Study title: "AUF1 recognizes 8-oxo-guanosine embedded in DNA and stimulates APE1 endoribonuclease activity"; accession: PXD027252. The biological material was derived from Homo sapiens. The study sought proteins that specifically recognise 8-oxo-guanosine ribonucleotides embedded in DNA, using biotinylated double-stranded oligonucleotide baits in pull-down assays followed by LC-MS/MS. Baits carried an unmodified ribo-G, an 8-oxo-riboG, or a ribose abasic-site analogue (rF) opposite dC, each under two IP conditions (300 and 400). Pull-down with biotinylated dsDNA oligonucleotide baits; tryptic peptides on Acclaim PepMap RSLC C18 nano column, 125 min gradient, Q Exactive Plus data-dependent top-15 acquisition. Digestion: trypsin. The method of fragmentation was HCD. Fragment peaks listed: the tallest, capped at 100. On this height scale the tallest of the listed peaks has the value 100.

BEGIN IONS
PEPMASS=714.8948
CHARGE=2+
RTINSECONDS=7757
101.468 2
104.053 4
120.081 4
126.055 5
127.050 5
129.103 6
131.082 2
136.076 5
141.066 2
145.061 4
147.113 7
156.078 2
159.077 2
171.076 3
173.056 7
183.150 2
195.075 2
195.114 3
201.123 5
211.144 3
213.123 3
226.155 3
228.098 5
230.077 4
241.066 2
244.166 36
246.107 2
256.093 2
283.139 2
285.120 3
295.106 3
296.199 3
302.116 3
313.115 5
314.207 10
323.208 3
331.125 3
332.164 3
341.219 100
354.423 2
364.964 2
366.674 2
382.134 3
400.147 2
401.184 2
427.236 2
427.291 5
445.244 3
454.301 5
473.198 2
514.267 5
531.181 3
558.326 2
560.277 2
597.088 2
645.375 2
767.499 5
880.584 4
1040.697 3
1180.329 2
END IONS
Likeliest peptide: GN[+0.9840]GTSMISLIIPPK
Confidence: 98%
Calculated mass: 1427.7694 Da | Backbone bonds with an ion: 9 of 13 | Protein: Eukaryotic peptide chain release factor subunit 1 (ETF1, P62495) | Protein positions: 29-42 | Residues whose order the peaks leave open: G1-N2, S5-M6, S8-I10
Fragment matches: {"y1": 147.113, "y2": 244.166, "y3": 341.219, "y4": 454.301, "y7": 767.499, "y8": 880.584, "b2": 173.056, "b3": 230.077, "b4": 331.125, "y1-H2O": 129.103, "y2-H2O": 226.155, "y3-H2O": 323.208, "b4-H2O": 313.115, "b5-H2O": 400.147, "a2": 145.061, "int GT-CO": 131.082, "int GT-H2O": 141.066, "int GT": 159.077, "int IP-CO": 183.150, "int PP": 195.114, "int IS": 201.123, "int IP": 211.144, "int GTS-H2O": 228.098, "int GTS": 246.107, "int ISL-H2O": 296.199, "int ISL": 314.207, "int SMI": 332.164, "int ISLI": 427.291, "immonium M": 104.053}